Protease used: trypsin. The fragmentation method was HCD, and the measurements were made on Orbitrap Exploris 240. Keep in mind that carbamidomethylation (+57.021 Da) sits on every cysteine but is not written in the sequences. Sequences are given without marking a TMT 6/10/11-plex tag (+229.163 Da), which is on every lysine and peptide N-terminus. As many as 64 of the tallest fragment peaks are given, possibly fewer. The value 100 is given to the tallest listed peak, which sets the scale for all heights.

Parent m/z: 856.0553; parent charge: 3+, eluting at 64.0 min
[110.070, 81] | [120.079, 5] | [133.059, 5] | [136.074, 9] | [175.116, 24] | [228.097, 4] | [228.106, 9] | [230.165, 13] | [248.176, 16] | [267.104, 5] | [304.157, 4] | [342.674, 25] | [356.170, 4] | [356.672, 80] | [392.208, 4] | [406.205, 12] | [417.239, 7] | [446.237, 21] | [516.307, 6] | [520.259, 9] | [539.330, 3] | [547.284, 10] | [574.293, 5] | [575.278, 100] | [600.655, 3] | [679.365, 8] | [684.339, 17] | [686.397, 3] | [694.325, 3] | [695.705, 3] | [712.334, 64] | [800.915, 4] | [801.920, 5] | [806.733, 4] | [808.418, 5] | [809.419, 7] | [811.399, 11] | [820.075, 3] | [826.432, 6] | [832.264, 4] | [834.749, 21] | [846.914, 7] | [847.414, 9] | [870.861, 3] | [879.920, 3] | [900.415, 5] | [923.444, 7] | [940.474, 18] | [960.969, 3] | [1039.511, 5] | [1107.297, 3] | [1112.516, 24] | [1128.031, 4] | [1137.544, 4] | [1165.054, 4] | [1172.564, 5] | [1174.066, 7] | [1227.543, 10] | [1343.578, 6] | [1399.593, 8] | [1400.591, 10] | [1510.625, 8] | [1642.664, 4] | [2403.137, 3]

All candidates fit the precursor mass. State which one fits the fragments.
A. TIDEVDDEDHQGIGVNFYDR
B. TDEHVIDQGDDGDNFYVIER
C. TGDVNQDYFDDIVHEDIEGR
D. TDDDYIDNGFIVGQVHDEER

It is B, TDEHVIDQGDDGDNFYVIER. The number of matched b and y ions is 1 for A, 18 for B, 1 for C and 3 for D.

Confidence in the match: 99%
Peak identities: 110.070 -> H immonium, 120.079 -> F immonium, 136.074 -> Y immonium, 175.116 -> y1, 230.165 -> whole tag, 267.104 -> internal EH, 304.157 -> y2, 356.672 -> b4^2, 406.205 -> b5^2, 417.239 -> y3, 446.237 -> b2, 516.307 -> y4, 520.259 -> b7^2, 547.284 -> a3, 575.278 -> b3, 679.365 -> y5, 684.339 -> a4, 694.325 -> b4-18, 712.334 -> b4, 808.418 -> y6-18, 811.399 -> b5, 826.432 -> y6, 870.861 -> b14^2, 923.444 -> y7-17, 940.474 -> y7, 1039.511 -> b7, 1112.516 -> y9, 1227.543 -> y10, 1399.593 -> y12, 1400.591 -> y12 13C, 1510.625 -> y13-17, 1642.664 -> y14